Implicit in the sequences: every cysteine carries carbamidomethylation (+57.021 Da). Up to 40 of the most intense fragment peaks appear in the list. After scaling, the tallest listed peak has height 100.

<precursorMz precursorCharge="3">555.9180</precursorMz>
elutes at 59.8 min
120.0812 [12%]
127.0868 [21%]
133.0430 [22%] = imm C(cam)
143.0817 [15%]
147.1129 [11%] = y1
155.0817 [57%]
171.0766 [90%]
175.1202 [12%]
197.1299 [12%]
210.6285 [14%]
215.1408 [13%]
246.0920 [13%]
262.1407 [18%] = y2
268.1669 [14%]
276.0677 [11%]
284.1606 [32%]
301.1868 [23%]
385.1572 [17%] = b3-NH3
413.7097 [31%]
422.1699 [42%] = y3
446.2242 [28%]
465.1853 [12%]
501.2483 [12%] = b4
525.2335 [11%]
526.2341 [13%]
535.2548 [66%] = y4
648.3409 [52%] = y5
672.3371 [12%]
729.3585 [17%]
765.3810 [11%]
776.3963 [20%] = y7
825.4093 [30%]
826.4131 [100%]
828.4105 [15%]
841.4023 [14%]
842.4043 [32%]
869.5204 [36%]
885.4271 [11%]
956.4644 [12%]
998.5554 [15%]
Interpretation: QICVCDNGAILCDK, 0.99
Precursor mass error: +0.1 ppm; Share of listed intensity explained: 26%; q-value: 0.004; Protein: Collagen alpha-2(V) chain (Col5a2, Q3U962); Location: 59-72; Taxon: Mus musculus; Precursor neutral mass: 1664.732 Da; Specificity: one end was not made by the enzyme

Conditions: Species of origin: Mus musculus. The study asks how internal organs heal injuries, tracing preexisting extracellular matrix labeled with NHS-biotin (EZ-LINK) on the mesothelial surface of peritoneum, liver and cecum. Twenty-four hours after injury at a site distant from the label, labeled matrix from the original patch and from the wound was pulled down and analysed by proteomics to compare organ-specific matrix composition. Experimental condition: strain: C57BL/6J; genotype: wild type; material: peritoneum; site: original labeled patch; treatment: surface matrix labeling with NHS-biotin and distant injury; time: 24 hours post injury; extract: streptavidin pulldown of biotin-labeled matrix. Proteins were proteolysed with trypsin. Instrument: Q Exactive HF (fragmentation by HCD).